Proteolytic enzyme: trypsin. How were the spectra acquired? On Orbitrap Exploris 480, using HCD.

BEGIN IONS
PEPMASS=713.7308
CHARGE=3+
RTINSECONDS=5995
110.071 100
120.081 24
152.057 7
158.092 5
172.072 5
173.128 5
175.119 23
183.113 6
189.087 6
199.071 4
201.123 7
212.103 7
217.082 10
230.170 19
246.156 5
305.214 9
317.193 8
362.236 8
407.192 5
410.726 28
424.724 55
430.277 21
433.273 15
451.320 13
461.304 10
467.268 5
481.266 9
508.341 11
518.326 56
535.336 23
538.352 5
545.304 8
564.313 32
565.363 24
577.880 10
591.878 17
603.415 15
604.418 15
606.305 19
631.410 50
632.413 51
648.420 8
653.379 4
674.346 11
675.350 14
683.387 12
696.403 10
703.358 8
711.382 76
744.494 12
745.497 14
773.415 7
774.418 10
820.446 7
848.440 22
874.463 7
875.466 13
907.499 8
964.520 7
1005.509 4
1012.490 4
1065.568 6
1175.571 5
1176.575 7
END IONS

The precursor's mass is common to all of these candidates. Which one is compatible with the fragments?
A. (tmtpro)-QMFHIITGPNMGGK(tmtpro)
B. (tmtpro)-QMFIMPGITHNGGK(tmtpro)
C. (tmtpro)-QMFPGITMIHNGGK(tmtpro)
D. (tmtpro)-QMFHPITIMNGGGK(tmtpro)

The answer is A, (tmtpro)-QMFHIITGPNMGGK(tmtpro).

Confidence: confident
Peak assignments: 451.320 [y1], 508.341 [y2], 565.363 [y3], 696.403 [y4], 907.499 [y6], 964.520 [y7], 1065.568 [y8], 433.273 [b1], 564.313 [b2], 711.382 [b3], 848.440 [b4], 424.724 [b4^2], 481.266 [b5^2], 683.387 [a3], 820.446 [a4], 212.103 [int(PN)], 110.071 [Imm-H], 120.081 [Imm-F], 305.214 [cleaved tag]
Likely also present: (tmtpro)-GEDPPPDIFAAADSK(tmtpro), charge 3, m/z 713.38; its peaks: 538.352 [y2], 606.305 [b3], 653.379 [y3], 703.358 [b4], 1012.490 [b7]